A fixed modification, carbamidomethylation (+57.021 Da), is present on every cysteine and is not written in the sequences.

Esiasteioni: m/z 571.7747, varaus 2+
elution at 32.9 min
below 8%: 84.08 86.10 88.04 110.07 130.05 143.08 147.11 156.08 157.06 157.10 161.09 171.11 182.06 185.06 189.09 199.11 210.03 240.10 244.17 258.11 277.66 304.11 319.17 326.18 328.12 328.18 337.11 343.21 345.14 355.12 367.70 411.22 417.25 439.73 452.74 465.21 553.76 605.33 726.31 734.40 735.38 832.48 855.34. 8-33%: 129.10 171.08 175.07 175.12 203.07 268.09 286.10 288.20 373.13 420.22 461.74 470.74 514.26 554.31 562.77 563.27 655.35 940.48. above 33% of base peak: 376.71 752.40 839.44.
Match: DSTSPTHELR, 99%
Calculated mass: 1141.5364 Da
Matched intensity: 80%
Bonds covered: 9 of 9
Observed mass: 1141.535 Da
Residues the ladder does not order: none
Annotated peaks: y6 at 752.40, y6(2+) at 376.71, y7 at 839.44, b3-H2O at 286.10, y7(2+) at 420.22, y2 at 288.20, b4-H2O at 373.13, y4 at 554.31, y1 at 175.12, b2 at 203.07, a2 at 175.07, y5 at 655.35, internal ST-H2O at 171.08, y8 at 940.48, y8-H2O(2+) at 461.74, y8(2+) at 470.74, p-H2O(2+) M+1 at 563.27, p-H2O(2+) at 562.77, y9(2+) at 514.26, y3 at 417.25, imm H at 110.07, internal ST at 189.09, b3 at 304.11, internal ST-CO at 161.09, y5(2+) at 328.18, internal PT-CO at 171.11, y7-H2O(2+) at 411.22, y6-NH3 at 735.38, y6-H2O(2+) at 367.70, b2-H2O at 185.06, y5-H2O(2+) at 319.17, internal PT at 199.11, imm L/I at 86.10, b8 at 855.34, a1 at 88.04, y6-H2O at 734.40, internal PTHE at 465.21, b7 at 726.31

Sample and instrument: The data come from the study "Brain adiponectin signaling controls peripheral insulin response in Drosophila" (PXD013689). Source species: Drosophila melanogaster. Sample details: material: whole larvae lysate; extract: anti-Myc immunoprecipitation. Protein digestion was performed with trypsin. Spectra were acquired on Q Exactive.